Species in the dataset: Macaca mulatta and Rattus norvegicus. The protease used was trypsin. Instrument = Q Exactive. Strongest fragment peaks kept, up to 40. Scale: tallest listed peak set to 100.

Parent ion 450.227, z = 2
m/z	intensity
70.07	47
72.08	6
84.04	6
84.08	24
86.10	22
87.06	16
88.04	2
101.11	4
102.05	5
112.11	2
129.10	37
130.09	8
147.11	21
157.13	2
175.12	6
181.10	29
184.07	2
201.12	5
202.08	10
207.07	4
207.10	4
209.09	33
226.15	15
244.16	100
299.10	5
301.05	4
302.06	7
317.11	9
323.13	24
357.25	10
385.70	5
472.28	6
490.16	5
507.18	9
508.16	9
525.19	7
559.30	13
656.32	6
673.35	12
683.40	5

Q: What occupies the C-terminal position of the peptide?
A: K, that is, lysine.

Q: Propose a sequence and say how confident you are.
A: EPNSDIPK (0.99)

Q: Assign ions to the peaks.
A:
- 70.07: immonium P
- 84.04: immonium E-H2O
- 84.08: immonium K-NH3
- 86.10: immonium L/I
- 87.06: immonium N
- 88.04: immonium D
- 101.11: immonium K
- 102.05: a1
- 129.10: y1-H2O
- 130.09: y1-NH3
- 147.11: y1
- 184.07: int NS-H2O
- 202.08: int NS
- 209.09: b2-H2O
- 226.15: y2-H2O
- 244.16: y2
- 299.10: int NSD-H2O
- 317.11: int NSD
- 323.13: b3-H2O
- 357.25: y3
- 385.70: y7++
- 472.28: y4
- 525.19: b5-H2O
- 559.30: y5
- 656.32: y6-NH3
- 673.35: y6

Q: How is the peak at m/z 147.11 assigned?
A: The peak at m/z 147.11 comes from y1, that is, the last residue (K), charge 1+.

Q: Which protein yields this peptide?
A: BTB/POZ domain-containing protein 8 (C1H1orf146, A0A5F8A6B3, Macaca mulatta), residues 1763 to 1770; number of other genes with the same peptide: 2.

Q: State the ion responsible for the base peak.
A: m/z 244.16: y2, the last 2 residues (PK), charge 1+.

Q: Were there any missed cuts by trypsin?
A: Count: 0.